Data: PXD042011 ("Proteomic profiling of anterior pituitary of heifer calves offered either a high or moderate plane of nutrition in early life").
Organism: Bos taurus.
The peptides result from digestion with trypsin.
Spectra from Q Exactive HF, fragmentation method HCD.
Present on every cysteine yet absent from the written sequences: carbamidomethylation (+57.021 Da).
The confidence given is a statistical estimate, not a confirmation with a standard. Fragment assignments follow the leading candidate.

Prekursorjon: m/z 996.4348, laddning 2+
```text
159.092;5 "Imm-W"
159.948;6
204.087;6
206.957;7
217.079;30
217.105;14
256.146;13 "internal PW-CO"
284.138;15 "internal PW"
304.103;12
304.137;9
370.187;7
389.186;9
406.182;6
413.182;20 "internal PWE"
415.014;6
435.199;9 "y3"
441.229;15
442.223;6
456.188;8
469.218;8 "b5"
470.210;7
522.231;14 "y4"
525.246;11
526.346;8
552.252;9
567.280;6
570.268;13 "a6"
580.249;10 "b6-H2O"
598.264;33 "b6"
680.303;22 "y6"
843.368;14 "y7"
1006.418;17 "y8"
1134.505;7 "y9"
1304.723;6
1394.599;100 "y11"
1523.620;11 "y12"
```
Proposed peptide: AGGPWEPYQYYSASCQK
How sure: 99%
Elemental formula: C90H122N22O28S; Precursor mass error: +1.5 ppm; Cleavages seen: 8 of 16; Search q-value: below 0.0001; Species: Bos taurus; Neutral mass: 1990.855 Da; Stretches of unproven order: A1-W5, P7-Y8, S12-A13, C15-K17